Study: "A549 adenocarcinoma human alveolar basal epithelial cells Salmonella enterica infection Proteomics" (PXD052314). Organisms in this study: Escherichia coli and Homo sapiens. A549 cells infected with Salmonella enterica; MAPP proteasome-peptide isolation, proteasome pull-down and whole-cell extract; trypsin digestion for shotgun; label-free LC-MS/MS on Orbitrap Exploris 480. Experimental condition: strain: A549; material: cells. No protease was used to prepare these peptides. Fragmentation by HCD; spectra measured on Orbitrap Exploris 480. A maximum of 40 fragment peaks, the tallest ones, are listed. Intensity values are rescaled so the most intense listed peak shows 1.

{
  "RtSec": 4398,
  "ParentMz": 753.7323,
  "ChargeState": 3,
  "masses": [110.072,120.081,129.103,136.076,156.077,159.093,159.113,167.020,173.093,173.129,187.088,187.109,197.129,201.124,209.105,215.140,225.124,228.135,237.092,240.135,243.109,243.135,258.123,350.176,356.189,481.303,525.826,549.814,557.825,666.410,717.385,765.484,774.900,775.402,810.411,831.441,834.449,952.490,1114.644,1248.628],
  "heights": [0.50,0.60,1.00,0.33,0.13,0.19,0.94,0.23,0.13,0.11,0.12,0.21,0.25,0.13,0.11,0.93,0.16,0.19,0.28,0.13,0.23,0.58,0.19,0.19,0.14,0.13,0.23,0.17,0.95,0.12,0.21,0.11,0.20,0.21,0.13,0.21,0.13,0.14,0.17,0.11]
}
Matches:
1. ELINQLDGFDPRGNIKVLM(+15.99)A (0.90)
Mods: oxidation on M19; Theoretical neutral mass: 2258.1729 Da; Error: +1.0 ppm; Matched intensity: 51%; Backbone bonds with an ion: 8 of 19; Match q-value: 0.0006; Protein: 26S proteasome regulatory subunit 7 (PSMC2, P35998); Residues: 301-320; Organism: Homo sapiens; Observed mass: 2258.175 Da; Order not fixed by the main ion series: E1-L2, N4-Q5, G8-D10, P11-V17, M19-A20
Identified fragments: [(120.081, "imm F"), (173.093, "y2-CH4SO"), (215.140, "a2"), (225.124, "b2-H2O"), (228.135, "int. IN"), (237.092, "y2"), (243.109, "int. NQ"), (243.135, "b2"), (350.176, "y3"), (525.826, "y10-CH4SO 2+"), (557.825, "y10 2+"), (666.410, "int. PRGNIK"), (717.385, "y13 2+"), (774.900, "y14 2+"), (775.402, "y14 2+ isotope"), (831.441, "y15 2+"), (952.490, "y17 2+"), (1114.644, "y10")]